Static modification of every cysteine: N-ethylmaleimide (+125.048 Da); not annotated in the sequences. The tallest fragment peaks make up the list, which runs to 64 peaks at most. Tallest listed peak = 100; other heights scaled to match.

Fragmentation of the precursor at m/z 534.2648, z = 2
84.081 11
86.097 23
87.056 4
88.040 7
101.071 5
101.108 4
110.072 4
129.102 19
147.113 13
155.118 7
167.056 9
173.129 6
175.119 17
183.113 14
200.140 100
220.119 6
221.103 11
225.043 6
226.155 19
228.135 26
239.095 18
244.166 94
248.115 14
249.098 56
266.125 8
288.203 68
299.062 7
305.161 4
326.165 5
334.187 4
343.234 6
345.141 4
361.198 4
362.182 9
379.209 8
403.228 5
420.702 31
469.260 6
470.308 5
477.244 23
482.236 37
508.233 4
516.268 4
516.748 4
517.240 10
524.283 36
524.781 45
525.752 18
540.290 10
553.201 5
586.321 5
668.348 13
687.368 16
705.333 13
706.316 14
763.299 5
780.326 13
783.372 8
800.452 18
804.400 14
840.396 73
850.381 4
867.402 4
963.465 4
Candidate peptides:
1. NLGDQHDIR | 99%
Modified residues: none; Precursor error: -0.5 ppm; Share of listed intensity explained: 43%; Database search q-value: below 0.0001; Source protein: Splicing factor 3B subunit 3 (Sf3b3, Q9W0M7); Position in protein: 260-268; Order taken from the database: none
Ions assigned:
* 200.140 = a_2
* 840.396 = y_7
* 288.203 = y_2
* 420.702 = y_7(2+)
* 228.135 = b_2
* 477.244 = y_8(2+)
* 86.097 = imm L/I
* 525.752 = precursor-NH3(2+)
* 175.119 = y_1
* 780.326 = b_7
* 668.348 = y_5
* 540.290 = y_4
* 783.372 = y_6
* 88.040 = imm D
* 403.228 = y_3
* 763.299 = b_7-NH3
* 326.165 = y_5-NH3(2+)
* 101.071 = imm Q
* 110.072 = imm H
* 87.056 = a_1
Looks chimeric with: QHITNEVPK, charge 2, m/z 533.29; its peaks: y_1 147.113, y_2 244.166, b_2 266.125, y_3 343.234, b_3 379.209, y_5 586.321, y_6 687.368, y_7 800.452

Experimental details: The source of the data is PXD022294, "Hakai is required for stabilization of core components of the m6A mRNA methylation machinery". The sample was sourced from Drosophila melanogaster. Experimental condition: strain: S2R+; material: cells; genotype: control knockdown (lacZ dsRNA). The digesting enzyme was trypsin. Precursors were fragmented using HCD; instrument: Q Exactive Plus.